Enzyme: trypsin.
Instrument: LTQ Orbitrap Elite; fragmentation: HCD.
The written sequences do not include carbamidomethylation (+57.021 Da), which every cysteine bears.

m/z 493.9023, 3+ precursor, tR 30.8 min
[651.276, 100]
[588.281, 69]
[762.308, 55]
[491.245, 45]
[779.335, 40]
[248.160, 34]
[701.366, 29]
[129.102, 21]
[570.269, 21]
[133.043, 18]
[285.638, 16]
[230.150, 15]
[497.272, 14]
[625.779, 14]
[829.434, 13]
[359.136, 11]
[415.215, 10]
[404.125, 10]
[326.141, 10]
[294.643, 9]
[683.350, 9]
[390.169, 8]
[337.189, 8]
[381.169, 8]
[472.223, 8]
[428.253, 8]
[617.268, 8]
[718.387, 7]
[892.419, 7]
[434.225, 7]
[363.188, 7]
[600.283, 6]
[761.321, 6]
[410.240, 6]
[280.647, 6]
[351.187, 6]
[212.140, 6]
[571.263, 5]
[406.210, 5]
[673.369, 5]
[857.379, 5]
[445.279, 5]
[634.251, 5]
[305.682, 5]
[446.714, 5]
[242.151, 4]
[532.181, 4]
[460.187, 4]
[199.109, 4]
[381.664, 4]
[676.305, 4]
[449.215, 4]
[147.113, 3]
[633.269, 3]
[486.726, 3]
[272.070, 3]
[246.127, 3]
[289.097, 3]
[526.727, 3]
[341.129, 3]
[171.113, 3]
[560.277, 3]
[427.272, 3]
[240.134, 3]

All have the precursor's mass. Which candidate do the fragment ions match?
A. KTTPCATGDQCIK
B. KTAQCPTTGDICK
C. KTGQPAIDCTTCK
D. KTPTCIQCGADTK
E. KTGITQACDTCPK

Answer: D
Matches (b and y ions) = 10 for A, 4 for B, 4 for C, 22 for D and 4 for E.

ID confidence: 0.99
Peaks accounted for: 147.113 is y1; 248.160 is y2; 363.188 is y3; 434.225 is y4; 491.245 is y5; 246.127 is y5++; 651.276 is y6; 326.141 is y6++; 779.335 is y7; 390.169 is y7++; 892.419 is y8; 446.714 is y8++; 526.727 is y9++; 625.779 is y11++; 676.305 is y12++; 230.150 is b2; 428.253 is b4; 588.281 is b5; 294.643 is b5++; 701.366 is b6; 351.187 is b6++; 415.215 is b7++; 129.102 is y1-H2O; 633.269 is y6-H2O; 634.251 is y6-NH3; 761.321 is y7-H2O; 762.308 is y7-NH3; 381.169 is y7-H2O++; 617.268 is y11-NH3++; 212.140 is b2-H2O; 410.240 is b4-H2O; 570.269 is b5-H2O; 285.638 is b5-H2O++; 683.350 is b6-H2O; 406.210 is b7-H2O++; 673.369 is a6; 171.113 is internal-TP-CO; 199.109 is internal-TP; 242.151 is internal-IQ; 289.097 is internal-QC; 341.129 is internal-PTC-H2O; 359.136 is internal-PTC; 404.125 is internal-CGAD; 460.187 is internal-TPTC; 472.223 is internal-PTCI; 600.283 is internal-PTCIQ; 133.043 is C(cam) immonium